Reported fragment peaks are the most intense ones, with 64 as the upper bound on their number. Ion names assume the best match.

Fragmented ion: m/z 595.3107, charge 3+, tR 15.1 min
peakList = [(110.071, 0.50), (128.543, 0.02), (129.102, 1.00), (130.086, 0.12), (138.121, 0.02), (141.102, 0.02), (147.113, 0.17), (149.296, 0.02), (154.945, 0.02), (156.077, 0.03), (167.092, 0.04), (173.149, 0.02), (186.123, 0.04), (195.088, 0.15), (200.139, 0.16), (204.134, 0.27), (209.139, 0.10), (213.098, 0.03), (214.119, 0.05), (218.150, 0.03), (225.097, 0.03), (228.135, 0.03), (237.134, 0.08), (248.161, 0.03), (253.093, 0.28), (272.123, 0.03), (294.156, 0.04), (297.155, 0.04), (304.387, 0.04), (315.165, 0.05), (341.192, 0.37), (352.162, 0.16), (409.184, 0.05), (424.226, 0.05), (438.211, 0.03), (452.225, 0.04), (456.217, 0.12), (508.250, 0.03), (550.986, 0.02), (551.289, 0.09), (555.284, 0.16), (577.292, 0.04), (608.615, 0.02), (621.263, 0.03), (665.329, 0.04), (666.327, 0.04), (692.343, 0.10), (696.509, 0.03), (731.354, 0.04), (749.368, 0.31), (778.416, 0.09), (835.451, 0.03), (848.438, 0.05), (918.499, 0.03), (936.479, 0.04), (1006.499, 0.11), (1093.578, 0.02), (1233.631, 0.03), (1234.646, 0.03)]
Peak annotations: y1-18 at 129.102; H immonium at 110.071; y3 at 341.192; y7 at 749.368; int. DH at 253.093; y2 at 204.134; y1 at 147.113; y5 at 555.284; b2 at 200.139; int. DHV at 352.162; int. GH at 195.088; y1-17 at 130.086; y4 at 456.217; y10 at 1006.499; y6 at 692.343; int. HV-28 at 209.139; b5 at 551.289; b7 at 778.416; int. HV at 237.134; b3 at 315.165; int. GHVD at 409.184; y8 at 848.438; int. VN at 214.119; a4 at 424.226; y2-18 at 186.123; int. VGH at 294.156; b4 at 452.225; b3-18 at 297.155; b9 at 936.479; b6 at 665.329; y7-18 at 731.354; int. GH-28 at 167.092; y12 iso1 at 1234.646; b8 at 835.451; y12 at 1233.631; int. NL at 228.135; int. DH-28 at 225.097; y4-18 at 438.211
Top candidate: AKDHVNLGTVGHVDHGK
ID confidence: 99%
Alternatives: n/a
PTMs: none
Formula: C76H122N26O24
Theoretical neutral mass: 1782.9125 Da
Matched intensity: 90%
Bonds covered: 15 of 16
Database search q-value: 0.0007
Measured neutral mass: 1782.910 Da

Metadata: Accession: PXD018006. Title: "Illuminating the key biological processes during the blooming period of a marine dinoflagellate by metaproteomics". The sample was taken from Prorocentrum donghaiense. Sample details: material: cells (field phytoplankton); setting: coastal sea, dinoflagellate bloom area; extract: tryptic peptides, high-pH reversed-phase fraction. Digest: trypsin. Mass spectrometer: Q Exactive HF. Fragmentation method: HCD.